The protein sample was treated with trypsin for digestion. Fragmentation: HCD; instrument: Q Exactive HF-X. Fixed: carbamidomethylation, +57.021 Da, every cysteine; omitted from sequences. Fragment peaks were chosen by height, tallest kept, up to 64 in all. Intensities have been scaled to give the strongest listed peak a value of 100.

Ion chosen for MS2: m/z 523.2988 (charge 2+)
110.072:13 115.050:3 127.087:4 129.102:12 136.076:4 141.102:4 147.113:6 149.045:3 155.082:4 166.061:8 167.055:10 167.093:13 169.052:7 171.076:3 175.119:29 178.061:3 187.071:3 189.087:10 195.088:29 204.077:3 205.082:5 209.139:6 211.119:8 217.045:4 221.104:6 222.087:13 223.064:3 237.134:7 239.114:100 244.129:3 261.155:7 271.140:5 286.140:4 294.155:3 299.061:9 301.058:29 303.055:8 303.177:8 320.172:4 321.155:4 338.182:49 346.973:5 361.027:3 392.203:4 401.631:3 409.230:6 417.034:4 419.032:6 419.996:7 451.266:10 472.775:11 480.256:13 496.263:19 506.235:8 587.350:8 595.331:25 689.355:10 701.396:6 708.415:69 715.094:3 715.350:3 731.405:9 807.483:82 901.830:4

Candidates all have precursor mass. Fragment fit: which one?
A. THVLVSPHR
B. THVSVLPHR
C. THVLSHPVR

Chosen: A (THVLVSPHR). Matches among the b and y ions: 10 for A, 7 for B and 8 for C.

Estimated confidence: high, 99%
Identified fragments:
H immonium	110.072
y1	175.119
internal HV-CO	209.139
a2	211.119
b2-H2O	221.104
internal HV	237.134
b2	239.114
b3-H2O	320.172
b3	338.182
y3-NH3	392.203
y3	409.230
b4	451.266
y8^2	472.775
y4	496.263
y5	595.331
y6	708.415
y7	807.483